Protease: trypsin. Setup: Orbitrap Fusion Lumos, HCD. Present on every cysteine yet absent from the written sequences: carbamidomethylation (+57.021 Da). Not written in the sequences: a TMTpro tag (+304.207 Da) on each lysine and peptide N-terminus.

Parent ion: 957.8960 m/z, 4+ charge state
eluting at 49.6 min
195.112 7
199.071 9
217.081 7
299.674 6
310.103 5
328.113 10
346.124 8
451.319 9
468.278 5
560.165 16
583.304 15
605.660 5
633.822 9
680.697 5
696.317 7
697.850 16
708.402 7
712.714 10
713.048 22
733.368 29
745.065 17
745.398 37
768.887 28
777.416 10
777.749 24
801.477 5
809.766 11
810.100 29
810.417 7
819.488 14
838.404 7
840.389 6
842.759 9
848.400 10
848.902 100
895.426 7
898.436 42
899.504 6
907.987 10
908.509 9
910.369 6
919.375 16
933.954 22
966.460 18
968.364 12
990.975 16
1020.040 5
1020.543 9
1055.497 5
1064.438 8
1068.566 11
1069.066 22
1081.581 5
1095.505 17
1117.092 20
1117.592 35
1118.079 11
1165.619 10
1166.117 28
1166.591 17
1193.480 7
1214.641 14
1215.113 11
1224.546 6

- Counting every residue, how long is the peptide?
  Residue count: 26.

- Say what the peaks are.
  848.902 [y11^2] | 898.436 [y12^2] | 733.368 [y9^2] | 768.887 [y10^2] | 933.954 [y13^2] | 966.460 [b6-H3PO4] | 1095.505 [b7-H3PO4] | 697.850 [y8^2] | 990.975 [y14^2] | 583.304 [b2] | 633.822 [y7^2] | 451.319 [y1] | 1064.438 [b6] | 1193.480 [b7] | 895.426 [b5-H3PO4] | 838.404 [b4-H3PO4] | 708.402 [y3] | 1224.546 [b8-H3PO4] | 840.389 [y11-NH3^2] | 1055.497 [y15^2] | 468.278 [b1]

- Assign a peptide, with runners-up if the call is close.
  * YDWS(+79.97)GAEES(+79.97)DDENAVCAAQNCQRPCK (confident)

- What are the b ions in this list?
  b1, b2, b6 and b7.

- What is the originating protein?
  Lysine-specific demethylase 5A (KDM5A, P29375), residues 1595 to 1620.